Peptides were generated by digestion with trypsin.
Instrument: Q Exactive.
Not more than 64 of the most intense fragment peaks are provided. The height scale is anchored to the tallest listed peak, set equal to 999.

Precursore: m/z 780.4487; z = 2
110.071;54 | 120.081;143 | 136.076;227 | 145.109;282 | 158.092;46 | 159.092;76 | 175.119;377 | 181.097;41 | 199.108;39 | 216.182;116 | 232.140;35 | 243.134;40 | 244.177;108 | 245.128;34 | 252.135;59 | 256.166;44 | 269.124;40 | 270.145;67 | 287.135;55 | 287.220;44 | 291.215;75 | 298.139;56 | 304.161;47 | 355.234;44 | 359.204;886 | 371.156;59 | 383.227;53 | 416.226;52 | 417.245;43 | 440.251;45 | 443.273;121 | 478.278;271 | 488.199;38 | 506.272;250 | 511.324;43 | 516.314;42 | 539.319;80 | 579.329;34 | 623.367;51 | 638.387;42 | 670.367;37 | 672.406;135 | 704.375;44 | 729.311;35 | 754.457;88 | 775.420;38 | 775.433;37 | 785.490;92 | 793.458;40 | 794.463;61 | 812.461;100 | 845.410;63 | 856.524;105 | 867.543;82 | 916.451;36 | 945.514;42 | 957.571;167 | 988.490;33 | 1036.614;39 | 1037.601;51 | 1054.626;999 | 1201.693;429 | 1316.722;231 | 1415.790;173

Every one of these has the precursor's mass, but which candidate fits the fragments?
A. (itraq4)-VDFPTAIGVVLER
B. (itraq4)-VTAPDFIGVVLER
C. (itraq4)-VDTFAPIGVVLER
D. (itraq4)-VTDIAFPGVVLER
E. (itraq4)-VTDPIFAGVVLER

The answer is A, (itraq4)-VDFPTAIGVVLER.

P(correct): 99%
Fragment matches: imm. F (120.08), intact tag (145.11), y1-NH3 (158.09), y1 (175.12), PT-H2O internal (181.10), PT internal (199.11), a1 (216.18), LE internal (243.13), b1 (244.18), FP internal (245.13), PTA-H2O internal (252.14), GVV internal (256.17), PTA internal (270.15), y2-NH3 (287.14), y2 (304.16), b2 (359.20), PTAI internal (383.23), y3 (417.25), PTAIG internal (440.25), a3 (478.28), b3 (506.27), y4 (516.31), PTAIGV internal (539.32), y6 (672.41), b5 (704.38), y7 (785.49), y8 (856.52), b8 (945.51), y9 (957.57), y10-H2O (1036.61), y10-NH3 (1037.60), y10 (1054.63), y11 (1201.69), y12 (1316.72)